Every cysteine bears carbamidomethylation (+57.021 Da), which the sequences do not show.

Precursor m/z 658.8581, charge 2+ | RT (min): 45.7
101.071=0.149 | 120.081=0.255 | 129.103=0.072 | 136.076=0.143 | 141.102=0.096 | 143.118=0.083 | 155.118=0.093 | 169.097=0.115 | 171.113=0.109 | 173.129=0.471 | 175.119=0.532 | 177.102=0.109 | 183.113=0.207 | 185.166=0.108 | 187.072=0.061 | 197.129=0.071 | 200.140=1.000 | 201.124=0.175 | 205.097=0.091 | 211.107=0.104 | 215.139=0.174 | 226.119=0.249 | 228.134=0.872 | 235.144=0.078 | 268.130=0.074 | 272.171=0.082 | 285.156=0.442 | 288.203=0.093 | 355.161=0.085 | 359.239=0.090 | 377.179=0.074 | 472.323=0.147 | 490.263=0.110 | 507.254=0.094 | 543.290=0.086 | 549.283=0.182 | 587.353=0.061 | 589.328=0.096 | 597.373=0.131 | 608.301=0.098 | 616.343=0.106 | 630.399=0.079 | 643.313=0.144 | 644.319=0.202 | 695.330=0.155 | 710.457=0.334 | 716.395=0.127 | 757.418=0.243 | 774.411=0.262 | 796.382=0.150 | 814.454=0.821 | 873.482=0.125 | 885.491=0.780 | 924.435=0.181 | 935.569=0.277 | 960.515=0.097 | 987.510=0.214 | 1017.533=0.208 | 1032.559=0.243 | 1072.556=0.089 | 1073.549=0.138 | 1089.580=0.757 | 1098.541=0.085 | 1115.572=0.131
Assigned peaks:
  175.119 y1 +R
  288.203 y2 +L
  359.239 y3 +A
  472.323 y4 +L
  814.454 y8
  885.491 y9 +A
  1032.559 y10 +F
  1089.580 y11 +G
  228.134 b2 +NL
  285.156 b3 +G
  1072.556 y11-NH3
  211.107 b2-NH3
  268.130 b3-NH3
  200.140 a2
  143.118 int. LG-CO
  171.113 int. LG
  177.102 int. GF-CO
  205.097 int. GF
  120.081 imm. F
Putative peptide: NLGFAGGNNLALR
Reliability: 0.99
Modifications: none
Molecular formula: C57H93N19O17
Matched intensity: 50%
Bond coverage: 8 of 12
From protein: Glycosyl transferase (FRAAL1237, Q0RRC2)
Residues: 92-104
Taxon: Frankia alni
Neutral mass: 1315.702 Da
Likely interfering peptide: RLEVVLPAGLGATSTSSASR, 3+, precursor 658.03. Ions: y5 507.254, b5 597.373, y6 608.301, y7 695.330, b6 710.457, y8 796.382, y10 924.435, b9 935.569

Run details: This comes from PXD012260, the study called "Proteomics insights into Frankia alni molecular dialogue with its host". Species of origin: Frankia alni ACN14a. Sample details: strain: ACN14a. Digest: trypsin. Acquisition was done on Q Exactive.